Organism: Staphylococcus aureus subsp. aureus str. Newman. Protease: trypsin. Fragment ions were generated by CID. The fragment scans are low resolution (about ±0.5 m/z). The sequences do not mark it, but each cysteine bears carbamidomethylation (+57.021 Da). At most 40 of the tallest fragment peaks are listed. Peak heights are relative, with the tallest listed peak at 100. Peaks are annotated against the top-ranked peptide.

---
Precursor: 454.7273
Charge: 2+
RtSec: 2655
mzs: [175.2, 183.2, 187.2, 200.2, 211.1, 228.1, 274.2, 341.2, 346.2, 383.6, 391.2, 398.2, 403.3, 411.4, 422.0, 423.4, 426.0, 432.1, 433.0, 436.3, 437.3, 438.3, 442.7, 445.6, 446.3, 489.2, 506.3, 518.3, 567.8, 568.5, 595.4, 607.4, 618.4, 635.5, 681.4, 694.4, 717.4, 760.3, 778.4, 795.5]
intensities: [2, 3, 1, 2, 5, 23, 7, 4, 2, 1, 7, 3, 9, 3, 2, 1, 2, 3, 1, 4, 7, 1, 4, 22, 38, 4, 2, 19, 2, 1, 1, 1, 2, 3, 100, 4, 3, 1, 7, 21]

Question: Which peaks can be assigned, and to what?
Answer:
y1 +R 175.2
y2 +V 274.2
y3 +E 403.3
y4 +D 518.3
y5 +Y 681.4
y5^2 341.2
y6 +N 795.5
y6^2 398.2
b2 +IN 228.1
b3 +Y 391.2
b4 +D 506.3
b5 +E 635.5
y6-NH3 778.4
b2-NH3 211.1
b4-NH3 489.2
b6-NH3 717.4
parent-H2O^2 445.6

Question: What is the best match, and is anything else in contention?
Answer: INYDEVR
Estimated confidence: firm